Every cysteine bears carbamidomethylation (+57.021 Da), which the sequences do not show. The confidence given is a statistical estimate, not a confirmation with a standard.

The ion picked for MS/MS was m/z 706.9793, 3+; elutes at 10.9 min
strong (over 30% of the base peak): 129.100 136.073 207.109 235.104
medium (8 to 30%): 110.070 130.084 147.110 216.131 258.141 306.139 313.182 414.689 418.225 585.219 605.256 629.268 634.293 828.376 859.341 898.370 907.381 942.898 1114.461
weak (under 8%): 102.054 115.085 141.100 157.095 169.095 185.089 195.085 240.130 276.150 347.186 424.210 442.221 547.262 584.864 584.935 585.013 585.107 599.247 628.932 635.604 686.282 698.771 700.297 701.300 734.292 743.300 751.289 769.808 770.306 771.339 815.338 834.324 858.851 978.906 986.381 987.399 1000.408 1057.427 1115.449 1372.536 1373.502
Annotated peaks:
immonium E	102.054
immonium H	110.070
y_1-H2O+	129.100
y_1-NH3+	130.084
immonium Y	136.073
internal-AP-CO	141.100
y_1+	147.110
internal-PS-CO	157.095
internal-AP	169.095
internal-PS	185.089
internal-GH	195.085
a_2+	207.109
internal-SK	216.131
b_2+	235.104
internal-AAP	240.130
y_2-H2O+	258.141
y_2+	276.150
b_3+	306.139
internal-PSK	313.182
y_3+	347.186
y_8++	414.689
y_4+	418.225
internal-PSKE	442.221
y_5+	547.262
y_18+++	605.256
y_19+++	628.932
y_19+++ isotope	629.268
y_6+	634.293
b_15-H2O++	734.292
b_15++	743.300
y_15++	751.289
y_16++	815.338
y_8+	828.376
y_17++	858.851
y_18-H2O++	898.370
y_18++	907.381
y_19++	942.898
y_10+	1000.408
y_11+	1057.427
y_12+	1114.461
y_14+	1372.536
Putative peptide: YAAPSKEEEGGGDGHSEAAEK
Confidence: very strong
Other possibilities: none close
PTMs: none; Theoretical neutral mass: 2117.9138 Da; Precursor error: +1.1 ppm; Share of listed intensity explained: 85%; Bonds covered: 16 of 20; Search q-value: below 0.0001; Protein's organism: Homo sapiens

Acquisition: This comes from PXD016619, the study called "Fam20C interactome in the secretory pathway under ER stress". Sample: Homo sapiens. Recorded for this sample: strain: HepG2; material: cells; genotype: FLAG-tagged Fam20C overexpression; extract: anti-FLAG immunoprecipitation, in-gel digest. Enzyme: trypsin. The instrument was Q Exactive, and the fragmentation method was HCD.